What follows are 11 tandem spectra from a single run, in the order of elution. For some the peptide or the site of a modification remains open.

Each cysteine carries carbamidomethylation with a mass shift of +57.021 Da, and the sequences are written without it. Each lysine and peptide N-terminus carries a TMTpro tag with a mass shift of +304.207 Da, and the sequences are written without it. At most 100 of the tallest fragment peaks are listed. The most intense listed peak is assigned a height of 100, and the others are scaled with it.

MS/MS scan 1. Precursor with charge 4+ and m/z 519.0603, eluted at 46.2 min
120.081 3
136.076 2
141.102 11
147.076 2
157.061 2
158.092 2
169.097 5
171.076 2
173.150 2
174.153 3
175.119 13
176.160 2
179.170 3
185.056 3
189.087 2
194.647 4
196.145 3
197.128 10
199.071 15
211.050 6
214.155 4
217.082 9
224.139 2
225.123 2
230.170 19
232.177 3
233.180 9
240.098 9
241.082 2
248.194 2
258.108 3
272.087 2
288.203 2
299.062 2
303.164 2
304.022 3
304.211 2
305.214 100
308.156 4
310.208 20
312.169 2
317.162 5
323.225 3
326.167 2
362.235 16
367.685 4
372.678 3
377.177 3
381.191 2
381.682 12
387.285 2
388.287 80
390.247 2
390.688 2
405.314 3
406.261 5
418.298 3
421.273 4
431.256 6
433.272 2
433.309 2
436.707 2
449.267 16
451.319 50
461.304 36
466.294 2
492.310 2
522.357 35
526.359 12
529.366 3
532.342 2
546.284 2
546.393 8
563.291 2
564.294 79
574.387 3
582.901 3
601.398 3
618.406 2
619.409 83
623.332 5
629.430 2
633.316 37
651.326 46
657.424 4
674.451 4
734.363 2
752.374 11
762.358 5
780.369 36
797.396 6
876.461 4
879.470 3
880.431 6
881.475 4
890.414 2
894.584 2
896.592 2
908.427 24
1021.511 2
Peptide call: GSDSEQLKPAK at M+1
Confidence: 99%
Not ruled out: none in contention
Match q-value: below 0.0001 | Measured neutral mass: 2072.212 Da (M+1 peak)
Assigned peaks: PA-28 internal at 141.102; PA internal at 169.097; SE-28 internal at 189.087; SE-18 internal at 199.071; SE internal at 217.082; EQ-18 internal at 240.098; EQ internal at 258.108; tag ion at 305.214; y3^2 at 310.208; b1 at 362.235; a2 at 421.273; b2-18 at 431.256; y1-18 at 433.309; b2 at 449.267; y1 at 451.319; y2 at 522.357; y4^2 at 526.359; b3-18 at 546.284; LK internal at 546.393; b3 at 564.294; y5-17^2 at 574.387; y5^2 at 582.901; y3-18 at 601.398; y3 at 619.409; a4 at 623.332; b4-18 at 633.316; b4 at 651.326; QLK internal at 674.451; a5 at 752.374; b5-18 at 762.358; b5 at 780.369; a6 at 880.431; b6-18 at 890.414; b6 at 908.427; b7 at 1021.511

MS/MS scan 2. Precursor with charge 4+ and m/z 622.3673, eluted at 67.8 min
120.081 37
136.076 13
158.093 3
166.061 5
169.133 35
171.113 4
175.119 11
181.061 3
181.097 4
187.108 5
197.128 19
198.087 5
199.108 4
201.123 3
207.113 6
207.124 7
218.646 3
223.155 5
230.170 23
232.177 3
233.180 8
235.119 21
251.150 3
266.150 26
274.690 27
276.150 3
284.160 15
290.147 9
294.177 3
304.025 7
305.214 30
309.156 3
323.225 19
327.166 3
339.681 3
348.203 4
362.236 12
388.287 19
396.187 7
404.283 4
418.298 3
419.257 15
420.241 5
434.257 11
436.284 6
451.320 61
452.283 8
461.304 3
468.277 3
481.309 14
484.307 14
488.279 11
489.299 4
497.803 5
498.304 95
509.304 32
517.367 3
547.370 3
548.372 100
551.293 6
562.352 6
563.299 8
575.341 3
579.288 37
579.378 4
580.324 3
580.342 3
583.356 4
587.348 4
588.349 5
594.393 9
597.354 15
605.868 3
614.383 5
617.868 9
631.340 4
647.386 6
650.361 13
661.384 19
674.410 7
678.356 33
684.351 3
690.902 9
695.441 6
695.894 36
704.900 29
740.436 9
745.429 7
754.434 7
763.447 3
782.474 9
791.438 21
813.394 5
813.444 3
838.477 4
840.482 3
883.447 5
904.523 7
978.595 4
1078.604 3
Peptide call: EEKPTQSVPVSFPK at M+1
Confidence: 99%
Not ruled out: none in contention
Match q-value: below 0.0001 | Measured neutral mass: 2485.440 Da (M+1 peak)
Assigned peaks: imm. F at 120.081; VP-28 internal at 169.133; PT-28 internal at 171.113; PT-18 internal at 181.097; SV internal at 187.108; VP internal at 197.128; PT internal at 199.108; SVP-18 internal at 266.150; y2^2 at 274.690; SVP internal at 284.160; tag ion at 305.214; PTQ-18 internal at 309.156; PTQ internal at 327.166; b1 at 434.257; y1 at 451.320; b3-18^2 at 489.299; b3^2 at 498.304; y2 at 548.372; EK internal at 562.352; b2 at 563.299; b5-18^2 at 588.349; b5^2 at 597.354; b6^2 at 661.384; y3 at 695.441; b7-18^2 at 695.894; b7^2 at 704.900; b8-18^2 at 745.429; b8^2 at 754.434; y4 at 782.474; y6 at 978.595

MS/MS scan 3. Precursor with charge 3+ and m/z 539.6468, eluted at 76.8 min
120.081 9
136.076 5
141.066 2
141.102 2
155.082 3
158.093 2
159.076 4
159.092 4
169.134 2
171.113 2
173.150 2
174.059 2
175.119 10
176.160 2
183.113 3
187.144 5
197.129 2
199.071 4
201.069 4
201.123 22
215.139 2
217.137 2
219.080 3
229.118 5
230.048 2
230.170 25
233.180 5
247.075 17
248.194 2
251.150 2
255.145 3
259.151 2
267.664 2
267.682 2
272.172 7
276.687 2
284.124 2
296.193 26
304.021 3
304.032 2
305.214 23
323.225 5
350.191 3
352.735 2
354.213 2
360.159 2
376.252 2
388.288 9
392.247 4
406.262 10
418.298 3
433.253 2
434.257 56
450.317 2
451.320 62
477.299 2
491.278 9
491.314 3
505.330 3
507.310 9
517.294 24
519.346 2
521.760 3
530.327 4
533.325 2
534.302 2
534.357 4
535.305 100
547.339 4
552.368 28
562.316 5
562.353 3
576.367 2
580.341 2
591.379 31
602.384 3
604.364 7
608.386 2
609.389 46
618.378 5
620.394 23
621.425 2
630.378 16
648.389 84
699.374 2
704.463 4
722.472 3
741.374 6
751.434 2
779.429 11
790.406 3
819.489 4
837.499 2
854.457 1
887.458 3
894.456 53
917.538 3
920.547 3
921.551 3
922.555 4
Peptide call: ETLMDLGTK at M+1
Confidence: 99%
Not ruled out: none in contention
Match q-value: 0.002 | Measured neutral mass: 1615.919 Da (M+1 peak)
Assigned peaks: GT-18 internal at 141.066; GT internal at 159.076; LG internal at 171.113; TL-28 internal at 187.144; TL-18 internal at 197.129; DL-28 internal at 201.123; TL internal at 215.139; MD-28 internal at 219.080; DL internal at 229.118; MD internal at 247.075; y2-18^2 at 267.682; y2^2 at 276.687; y3-18^2 at 296.193; tag ion at 305.214; y4-18^2 at 352.735; LMD internal at 360.159; a1 at 406.262; b1 at 434.257; y1 at 451.320; a2 at 507.310; b2-18 at 517.294; y2-18 at 534.357; b2 at 535.305; y2 at 552.368; y3-18 at 591.379; y3 at 609.389; a3 at 620.394; b3-18 at 630.378; b3 at 648.389; y4-18 at 704.463; y4 at 722.472; a4 at 751.434; b4 at 779.429; y5-18 at 819.489; y5 at 837.499; b5 at 894.456

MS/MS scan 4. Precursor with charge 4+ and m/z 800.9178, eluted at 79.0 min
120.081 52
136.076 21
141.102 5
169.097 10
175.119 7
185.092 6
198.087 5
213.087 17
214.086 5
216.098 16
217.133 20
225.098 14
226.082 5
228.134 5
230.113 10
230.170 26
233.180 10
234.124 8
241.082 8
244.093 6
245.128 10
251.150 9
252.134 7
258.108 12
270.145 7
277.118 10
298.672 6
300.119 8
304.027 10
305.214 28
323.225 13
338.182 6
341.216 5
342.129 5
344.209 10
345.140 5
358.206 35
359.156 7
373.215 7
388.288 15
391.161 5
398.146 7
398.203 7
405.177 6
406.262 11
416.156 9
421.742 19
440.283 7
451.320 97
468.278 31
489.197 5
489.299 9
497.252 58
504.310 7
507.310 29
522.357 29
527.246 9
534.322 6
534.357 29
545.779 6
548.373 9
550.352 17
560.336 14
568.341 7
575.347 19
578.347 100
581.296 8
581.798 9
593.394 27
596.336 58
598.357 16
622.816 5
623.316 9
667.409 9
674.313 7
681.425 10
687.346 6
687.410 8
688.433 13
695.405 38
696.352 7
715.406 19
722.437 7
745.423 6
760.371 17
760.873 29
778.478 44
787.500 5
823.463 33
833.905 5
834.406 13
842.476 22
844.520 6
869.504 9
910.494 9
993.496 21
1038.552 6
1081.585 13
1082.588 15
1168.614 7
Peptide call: TTAHYDPATQEFILHSPDFEAAK at M+3
Confidence: 99%
Not ruled out: none in contention
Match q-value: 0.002 | Measured neutral mass: 3199.642 Da (M+3 peak)
Assigned peaks: imm. F at 120.081; imm. Y at 136.076; PA-28 internal at 141.102; PA internal at 169.097; SP internal at 185.092; DP internal at 213.087; HS internal at 225.098; TQ internal at 230.113; LH internal at 251.150; PAT-18 internal at 252.134; QE internal at 258.108; PAT internal at 270.145; EF internal at 277.118; SPD internal at 300.119; tag ion at 305.214; LHS internal at 338.182; b4^2 at 358.206; TQE internal at 359.156; PATQ internal at 398.203; QEF internal at 405.177; b1 at 406.262; HYD internal at 416.156; y1 at 451.320; PDFE internal at 489.197; b2-18 at 489.299; b6^2 at 497.252; b2 at 507.310; y2 at 522.357; PATQE internal at 527.246; b7^2 at 545.779; a3 at 550.352; b3-18 at 560.336; b3 at 578.347; b8^2 at 581.296; b8^2 M+1 at 581.798; y3 at 593.394; b9-18^2 at 622.816; b9-18^2 M+1 at 623.316; PATQEF internal at 674.313; a4 at 687.410; b4 at 715.406; y4 at 722.437; b11^2 at 760.371; b11^2 M+1 at 760.873; b12^2 at 833.905; b12^2 M+1 at 834.406; y5 at 869.504; b6 at 993.496; y7 at 1081.585; y7 M+1 at 1082.588; y8 at 1168.614

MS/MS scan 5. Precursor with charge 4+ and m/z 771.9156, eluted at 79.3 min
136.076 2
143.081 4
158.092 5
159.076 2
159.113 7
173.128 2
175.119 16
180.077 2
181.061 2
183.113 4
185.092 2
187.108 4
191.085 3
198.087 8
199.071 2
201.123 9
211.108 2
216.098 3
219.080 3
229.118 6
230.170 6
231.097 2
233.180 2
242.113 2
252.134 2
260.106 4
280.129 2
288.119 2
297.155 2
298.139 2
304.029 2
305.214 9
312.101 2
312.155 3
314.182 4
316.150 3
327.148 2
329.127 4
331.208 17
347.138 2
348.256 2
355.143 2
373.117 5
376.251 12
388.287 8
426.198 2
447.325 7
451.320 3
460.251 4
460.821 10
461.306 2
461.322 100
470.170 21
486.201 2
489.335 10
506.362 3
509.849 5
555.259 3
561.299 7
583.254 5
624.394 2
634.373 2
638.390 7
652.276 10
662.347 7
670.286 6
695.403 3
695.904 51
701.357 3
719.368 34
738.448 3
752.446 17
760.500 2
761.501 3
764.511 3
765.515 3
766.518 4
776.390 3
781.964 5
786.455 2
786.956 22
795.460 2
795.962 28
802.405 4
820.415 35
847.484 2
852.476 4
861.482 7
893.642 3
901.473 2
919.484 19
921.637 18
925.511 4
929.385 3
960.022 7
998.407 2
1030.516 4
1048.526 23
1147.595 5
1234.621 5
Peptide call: ALKPPCDLSMQSVEVTGTTEGVR at M+1
Confidence: 99%
Not ruled out: none in contention
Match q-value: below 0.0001 | Measured neutral mass: 3083.633 Da (M+1 peak)
Assigned peaks: y1-17 at 158.092; TG internal at 159.076; SV-28 internal at 159.113; LS-28 internal at 173.128; y1 at 175.119; LS-18 internal at 183.113; SV internal at 187.108; SM-28 internal at 191.085; QS-18 internal at 198.087; LS internal at 201.123; QS internal at 216.098; SM internal at 219.080; DL internal at 229.118; TE internal at 231.097; MQ internal at 260.106; TEG internal at 288.119; DLS-18 internal at 298.139; tag ion at 305.214; y3-17 at 314.182; DLS internal at 316.150; SMQ-18 internal at 329.127; y3 at 331.208; SMQ internal at 347.138; a1 at 348.256; PPC internal at 355.143; PCD internal at 373.117; b1 at 376.251; y4 at 460.251; b3^2 at 461.322; PPCD internal at 470.170; PCDL internal at 486.201; b2 at 489.335; b4^2 at 509.849; y5 at 561.299; PPCDL internal at 583.254; b6^2 at 638.390; y6 at 662.347; PPCDLS internal at 670.286; b7^2 at 695.904; y7-18 at 701.357; y7 at 719.368; b8^2 at 752.446; b9-18^2 at 786.956; b9^2 at 795.962; y8-18 at 802.405; y8 at 820.415; b10-18^2 at 852.476; b10^2 at 861.482; a3 at 893.642; y9-18 at 901.473; y9 at 919.484; b3 at 921.637; b11^2 at 925.511; b12-18^2 at 960.022; y10-18 at 1030.516; y10 at 1048.526; y11 at 1147.595; y12 at 1234.621

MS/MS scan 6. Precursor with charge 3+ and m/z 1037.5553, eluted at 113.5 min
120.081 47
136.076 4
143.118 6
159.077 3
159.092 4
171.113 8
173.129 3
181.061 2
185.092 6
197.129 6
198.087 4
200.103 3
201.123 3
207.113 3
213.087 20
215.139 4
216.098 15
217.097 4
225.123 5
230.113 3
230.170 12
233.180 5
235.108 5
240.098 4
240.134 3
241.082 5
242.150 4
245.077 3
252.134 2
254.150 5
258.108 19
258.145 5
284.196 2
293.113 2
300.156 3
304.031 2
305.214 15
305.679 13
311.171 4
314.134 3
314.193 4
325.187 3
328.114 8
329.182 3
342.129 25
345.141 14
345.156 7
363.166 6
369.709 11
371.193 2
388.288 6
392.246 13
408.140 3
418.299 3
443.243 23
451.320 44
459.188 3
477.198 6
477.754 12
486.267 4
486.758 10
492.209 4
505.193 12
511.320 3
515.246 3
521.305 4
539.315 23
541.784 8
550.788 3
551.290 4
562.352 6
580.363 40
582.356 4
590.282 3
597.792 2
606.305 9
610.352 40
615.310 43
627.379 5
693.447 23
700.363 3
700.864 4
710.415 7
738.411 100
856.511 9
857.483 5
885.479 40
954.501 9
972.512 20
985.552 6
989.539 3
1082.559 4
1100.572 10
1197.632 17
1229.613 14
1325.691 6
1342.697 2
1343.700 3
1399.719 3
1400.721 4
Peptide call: SFAQFSQEIGLASLGAPDEYIEK at M+2
Confidence: 99%
Not ruled out: none in contention
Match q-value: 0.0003 | Measured neutral mass: 3109.644 Da (M+2 peak)
Assigned peaks: imm. F at 120.081; imm. Y at 136.076; IG-28 internal at 143.118; AS internal at 159.077; IG internal at 171.113; SL-28 internal at 173.129; PD-28 internal at 185.092; SQ-18 internal at 198.087; AQ internal at 200.103; SL internal at 201.123; FS-28 internal at 207.113; PD internal at 213.087; SQ internal at 216.098; FS-18 internal at 217.097; QE-28 internal at 230.113; FS internal at 235.108; QE-18 internal at 240.098; SLG-18 internal at 240.134; GLA internal at 242.150; DE internal at 245.077; QE internal at 258.108; SLG internal at 258.145; IGL internal at 284.196; EY internal at 293.113; EIG internal at 300.156; tag ion at 305.214; GLAS internal at 329.182; PDE internal at 342.129; SQE internal at 345.141; QFS-18 internal at 345.156; QFS internal at 363.166; QEI internal at 371.193; b1 at 392.246; DEY internal at 408.140; y1 at 451.320; FSQE internal at 492.209; PDEY internal at 505.193; a2 at 511.320; b2-18 at 521.305; b2 at 539.315; y6-18^2 at 541.784; y6^2 at 550.788; y6^2 M+1 at 551.290; y2-18 at 562.352; y2 at 580.363; a3 at 582.356; b3 at 610.352; y3 at 693.447; a4 at 710.415; b4 at 738.411; y4 at 856.511; a5 at 857.483; b5 at 885.479; b6-18 at 954.501; b6 at 972.512; y5 at 985.552; b7-18 at 1082.559; b7 at 1100.572; y7 at 1197.632; b8 at 1229.613; y9 at 1325.691; b9 at 1342.697; b9 M+1 at 1343.700; b10 at 1399.719; b10 M+1 at 1400.721

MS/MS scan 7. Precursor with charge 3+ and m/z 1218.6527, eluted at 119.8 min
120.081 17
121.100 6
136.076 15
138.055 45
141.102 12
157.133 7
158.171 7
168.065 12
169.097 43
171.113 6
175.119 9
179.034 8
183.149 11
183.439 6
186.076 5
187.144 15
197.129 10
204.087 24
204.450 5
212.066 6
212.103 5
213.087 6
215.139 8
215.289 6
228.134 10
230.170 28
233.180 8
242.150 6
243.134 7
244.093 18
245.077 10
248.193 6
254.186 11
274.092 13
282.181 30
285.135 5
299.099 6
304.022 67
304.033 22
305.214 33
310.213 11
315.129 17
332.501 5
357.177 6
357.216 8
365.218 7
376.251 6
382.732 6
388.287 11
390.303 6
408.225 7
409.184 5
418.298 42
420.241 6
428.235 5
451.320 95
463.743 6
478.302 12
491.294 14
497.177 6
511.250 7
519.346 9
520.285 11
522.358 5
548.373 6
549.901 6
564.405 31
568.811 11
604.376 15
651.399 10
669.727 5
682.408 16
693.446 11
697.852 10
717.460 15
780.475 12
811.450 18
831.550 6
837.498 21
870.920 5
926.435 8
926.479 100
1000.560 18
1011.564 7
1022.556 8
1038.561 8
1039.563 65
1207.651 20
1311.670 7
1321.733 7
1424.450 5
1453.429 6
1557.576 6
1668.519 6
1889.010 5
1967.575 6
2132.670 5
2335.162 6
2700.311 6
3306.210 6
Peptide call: ITYEDLPAIITIQDAIN[Deamidated]NNSFYGSEIK at M+2
Confidence: 25%
Not ruled out: ITYEDLPAIITIQDAINN[Deamidated]NSFYGSEIK at M+2, 20%; ITYEDLPAIITIQDAINNN[Deamidated]SFYGSEIK at M+2, 20%; ITYEDLPAIITIQDAINNNSFYGSEIK at M+3, 15%; something else, 20%
Deamidation and a 13C precursor both add about 1 Da.
Measured neutral mass: 3652.936 Da (M+2 peak)
Assigned peaks for the first candidate: imm. F at 120.081; imm. Y at 136.076; LPA internal at 282.181; tag ion at 305.214; QDA internal at 315.129; IQD internal at 357.177; a1 at 390.303; b1 at 418.298; y1 at 451.320; b2 at 519.346; y2 at 564.405; b3 at 682.408; y3 at 693.446; y4 at 780.475; b4 at 811.450; y5 at 837.498; b5 at 926.479; y6 at 1000.560; a6 at 1011.564; b6 at 1039.563; b8 at 1207.651

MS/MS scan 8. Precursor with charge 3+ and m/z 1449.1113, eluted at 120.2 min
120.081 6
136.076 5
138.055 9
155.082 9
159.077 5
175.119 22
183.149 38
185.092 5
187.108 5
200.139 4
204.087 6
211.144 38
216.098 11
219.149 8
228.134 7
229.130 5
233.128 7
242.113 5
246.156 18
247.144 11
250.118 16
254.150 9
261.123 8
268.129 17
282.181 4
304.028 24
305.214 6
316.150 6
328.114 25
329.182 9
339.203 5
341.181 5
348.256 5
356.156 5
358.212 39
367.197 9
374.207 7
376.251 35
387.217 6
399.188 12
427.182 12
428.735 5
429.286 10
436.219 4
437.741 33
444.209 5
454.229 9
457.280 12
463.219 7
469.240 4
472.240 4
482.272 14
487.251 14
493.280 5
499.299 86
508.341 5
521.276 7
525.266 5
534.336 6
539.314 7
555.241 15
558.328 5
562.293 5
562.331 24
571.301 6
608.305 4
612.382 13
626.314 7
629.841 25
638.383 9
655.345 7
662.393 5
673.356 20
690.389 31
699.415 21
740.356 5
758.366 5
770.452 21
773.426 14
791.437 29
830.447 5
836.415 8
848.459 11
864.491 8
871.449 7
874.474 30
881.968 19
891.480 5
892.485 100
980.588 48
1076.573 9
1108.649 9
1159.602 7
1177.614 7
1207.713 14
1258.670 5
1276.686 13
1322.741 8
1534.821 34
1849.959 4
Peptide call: AWQTTPSTVSATNLIYPIFVTDVPDDVQPIASLPGVAR at M+1
Confidence: 99%
Not ruled out: none in contention
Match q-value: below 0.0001 | Measured neutral mass: 4344.312 Da (M+1 peak)
Assigned peaks: imm. F at 120.081; imm. Y at 136.076; PG internal at 155.082; SA internal at 159.077; y1 at 175.119; PI-28 internal at 183.149; PS internal at 185.092; VS internal at 187.108; NL-28 internal at 200.139; PI internal at 211.144; TN internal at 216.098; FV-28 internal at 219.149; NL internal at 228.134; y2-17 at 229.130; YP-28 internal at 233.128; y2 at 246.156; FV internal at 247.144; PGV internal at 254.150; YP internal at 261.123; PIA internal at 282.181; tag ion at 305.214; VTD internal at 316.150; PDD internal at 328.114; TNL internal at 329.182; QPI internal at 339.203; a1 at 348.256; PIF internal at 358.212; IYP internal at 374.207; b1 at 376.251; DVPD internal at 427.182; PIFV internal at 457.280; FVTD internal at 463.219; PSTVS internal at 472.240; y5-17 at 482.272; y5 at 499.299; YPIF internal at 521.276; a2 at 534.336; PDDVQ internal at 555.241; PIFVT internal at 558.328; b2 at 562.331; y6 at 612.382; a3 at 662.393; PIFVTD internal at 673.356; b3 at 690.389; y7 at 699.415; y8 at 770.452; b4-18 at 773.426; b4 at 791.437; a5 at 864.491; b5-18 at 874.474; b5 at 892.485; y10 at 980.588; b7 at 1076.573; y11 at 1108.649; b8-18 at 1159.602; b8 at 1177.614; y12 at 1207.713; b9-18 at 1258.670; b9 at 1276.686; y13 at 1322.741; y15 at 1534.821; y18 at 1849.959

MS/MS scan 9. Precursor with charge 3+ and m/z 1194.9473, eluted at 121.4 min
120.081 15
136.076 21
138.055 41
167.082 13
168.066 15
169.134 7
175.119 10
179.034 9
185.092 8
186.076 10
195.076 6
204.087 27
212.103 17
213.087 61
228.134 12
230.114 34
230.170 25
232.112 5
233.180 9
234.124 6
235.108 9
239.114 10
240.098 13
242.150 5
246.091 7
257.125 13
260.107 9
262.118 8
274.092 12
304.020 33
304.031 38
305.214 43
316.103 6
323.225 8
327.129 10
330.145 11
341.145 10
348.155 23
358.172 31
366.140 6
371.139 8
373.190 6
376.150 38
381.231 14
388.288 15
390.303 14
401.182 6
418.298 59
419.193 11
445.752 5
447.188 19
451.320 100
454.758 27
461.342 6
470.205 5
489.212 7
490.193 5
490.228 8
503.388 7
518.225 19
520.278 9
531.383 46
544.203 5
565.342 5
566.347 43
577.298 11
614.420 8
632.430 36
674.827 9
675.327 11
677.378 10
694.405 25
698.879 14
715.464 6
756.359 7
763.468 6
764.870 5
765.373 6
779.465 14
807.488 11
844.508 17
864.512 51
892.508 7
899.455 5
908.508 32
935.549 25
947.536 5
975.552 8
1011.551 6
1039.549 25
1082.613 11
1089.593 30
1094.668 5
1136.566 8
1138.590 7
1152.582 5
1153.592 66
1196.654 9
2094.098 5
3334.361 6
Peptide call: LLTM[Oxidation]EMNPDYAAITQ[Deamidated]QMLNFAGLQDK at M+1
Confidence: 40%
Not ruled out: LLTM[Oxidation]EMNPDYAAITQQ[Deamidated]MLNFAGLQDK at M+1, 40%; LLTM[Oxidation]EMNPDYAAITQQMLNFAGLQDK at M+2, 5%
Deamidation and a 13C precursor both add about 1 Da.
Measured neutral mass: 3581.820 Da (M+1 peak)
Assigned peaks for the first candidate: imm. F at 120.081; imm. Y at 136.076; AGL internal at 242.150; tag ion at 305.214; NPD internal at 327.129; QML internal at 373.190; PDY internal at 376.150; a1 at 390.303; b1 at 418.298; PDYA internal at 447.188; y1 at 451.320; NPDY internal at 490.193; a2 at 503.388; PDYAA internal at 518.225; b2 at 531.383; y2 at 566.347; b3-18 at 614.420; b3 at 632.430; y3-17 at 677.378; y3 at 694.405; b4-64 at 715.464; b4 at 779.465; y4 at 807.488; b5-64 at 844.508; y5 at 864.512; b5 at 908.508; y6 at 935.549; b6-64 at 975.552; a6 at 1011.551; b6 at 1039.549; y7 at 1082.613; b7-64 at 1089.593; b7-17 at 1136.566; b7 at 1153.592; y8 at 1196.654

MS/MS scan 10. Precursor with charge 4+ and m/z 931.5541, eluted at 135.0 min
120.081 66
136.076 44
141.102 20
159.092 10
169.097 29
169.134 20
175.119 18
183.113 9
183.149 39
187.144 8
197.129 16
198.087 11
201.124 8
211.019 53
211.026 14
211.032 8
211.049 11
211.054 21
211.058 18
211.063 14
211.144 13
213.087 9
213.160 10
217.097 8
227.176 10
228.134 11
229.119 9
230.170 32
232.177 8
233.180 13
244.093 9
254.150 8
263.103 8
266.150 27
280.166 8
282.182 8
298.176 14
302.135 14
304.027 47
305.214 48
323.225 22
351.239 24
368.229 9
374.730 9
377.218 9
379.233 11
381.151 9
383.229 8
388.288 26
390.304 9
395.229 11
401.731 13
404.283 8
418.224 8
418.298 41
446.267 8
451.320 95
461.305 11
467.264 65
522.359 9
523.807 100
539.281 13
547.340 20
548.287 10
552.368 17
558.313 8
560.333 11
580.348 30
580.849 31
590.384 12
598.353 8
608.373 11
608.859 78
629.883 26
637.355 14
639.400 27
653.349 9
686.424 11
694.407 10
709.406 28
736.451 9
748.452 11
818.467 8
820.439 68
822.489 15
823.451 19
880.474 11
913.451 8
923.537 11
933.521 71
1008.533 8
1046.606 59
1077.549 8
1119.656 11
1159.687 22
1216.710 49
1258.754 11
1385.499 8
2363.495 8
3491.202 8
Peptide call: LTADDLLLVLISGGGSALLPAPIPPVTLEEK at M+2
Confidence: 90%
Not ruled out: none in contention
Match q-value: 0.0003 | Measured neutral mass: 3722.187 Da (M+2 peak)
Assigned peaks: PAP internal at 266.150; PVT-18 internal at 280.166; LPA internal at 282.182; PVT internal at 298.176; tag ion at 305.214; LPAP internal at 379.233; a1 at 390.304; PPVT internal at 395.229; b1 at 418.298; y1 at 451.320; y7^2 at 560.333; b3 at 590.384; y8^2 at 608.859; PPVTLE internal at 637.355; y3 at 709.406; b5 at 820.439; y4 at 822.489; y5 at 923.537; b6 at 933.521; b7 at 1046.606; y7 at 1119.656; b8 at 1159.687; y8 at 1216.710; b9 at 1258.754

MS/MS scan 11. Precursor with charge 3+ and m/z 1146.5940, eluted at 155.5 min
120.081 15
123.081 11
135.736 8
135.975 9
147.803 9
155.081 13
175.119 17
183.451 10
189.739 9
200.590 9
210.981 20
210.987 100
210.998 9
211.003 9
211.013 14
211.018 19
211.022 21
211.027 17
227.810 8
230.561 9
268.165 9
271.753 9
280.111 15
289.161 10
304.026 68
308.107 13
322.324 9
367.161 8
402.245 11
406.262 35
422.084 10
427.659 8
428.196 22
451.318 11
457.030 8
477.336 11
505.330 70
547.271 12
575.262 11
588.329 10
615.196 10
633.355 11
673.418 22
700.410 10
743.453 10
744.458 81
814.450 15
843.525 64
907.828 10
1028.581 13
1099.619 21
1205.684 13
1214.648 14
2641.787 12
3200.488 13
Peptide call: TVPAAVPGICFLSGGM[Oxidation]SEEDATLNLNAINR
Confidence: 85%
Not ruled out: something else, 15%
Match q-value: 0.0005 | Measured neutral mass: 3436.760 Da
Assigned peaks: imm. F at 120.081; PG internal at 155.081; y1 at 175.119; VPA internal at 268.165; CF-28 internal at 280.111; y2 at 289.161; CF internal at 308.107; y3 at 402.245; b1 at 406.262; PGIC internal at 428.196; a2 at 477.336; b2 at 505.330; PGICF internal at 575.262; b4 at 673.418; y6 at 700.410; b5 at 744.458; y7 at 814.450; b6 at 843.525; y9 at 1028.581; y10 at 1099.619; y11 at 1214.648

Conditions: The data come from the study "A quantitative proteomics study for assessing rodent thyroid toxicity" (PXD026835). The material is from Rattus norvegicus. Male Wistar rats were fed the direct thyroid toxicant propylthiouracil or the indirect toxicant phenytoin at two doses for 2 or 4 weeks, or 4 weeks plus 2 weeks recovery, with vehicle-diet controls, to study thyroid toxicity by multi-omics. Liver and thyroid proteomes were measured in TMTpro 16-plex mixes, each combining treatment groups, controls and a pooled reference. The runs here are the two fractions of one liver TMT mix. Proteins were digested with trypsin. Instrument and fragmentation method: Q Exactive HF, HCD.